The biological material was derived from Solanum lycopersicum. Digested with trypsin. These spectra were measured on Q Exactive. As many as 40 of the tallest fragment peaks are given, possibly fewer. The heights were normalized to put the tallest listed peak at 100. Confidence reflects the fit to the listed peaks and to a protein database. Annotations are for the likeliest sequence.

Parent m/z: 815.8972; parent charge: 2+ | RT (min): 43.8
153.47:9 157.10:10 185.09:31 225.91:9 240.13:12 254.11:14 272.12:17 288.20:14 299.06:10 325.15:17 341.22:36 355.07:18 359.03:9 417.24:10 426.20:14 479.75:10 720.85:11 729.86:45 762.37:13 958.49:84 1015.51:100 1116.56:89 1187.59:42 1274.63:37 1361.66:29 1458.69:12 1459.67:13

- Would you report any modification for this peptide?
  Nope.

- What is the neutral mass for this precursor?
  The expression (m/z − 1.00728) × 2 evaluates to 1629.780 Da.

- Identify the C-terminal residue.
  Arginine, written R.

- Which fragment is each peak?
  157.10 internal PS-CO
185.09 internal PS
254.11 internal PSS-H2O
272.12 internal PSS
288.20 y2
417.24 y3
426.20 b5-H2O
479.75 y8 2+
720.85 y14-H2O 2+
729.86 y14 2+
762.37 y6
958.49 y8
1015.51 y9
1116.56 y10
1187.59 y11
1274.63 y12
1361.66 y13

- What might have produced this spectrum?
  TAPSSATGPVTEDEIR [99%]

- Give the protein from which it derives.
  Transcription initiation factor IIF subunit alpha (LOC101254156, A0A3Q7JJK5), residues 463 to 478.

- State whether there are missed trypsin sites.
  There are none.

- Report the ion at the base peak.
  Ion: y9. m/z: 1015.51. Corresponds to the last 9 residues (GPVTEDEIR), charge 1+.

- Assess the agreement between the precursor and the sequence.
  The theoretical m/z is 815.8996, which gives an error of -2.9 ppm.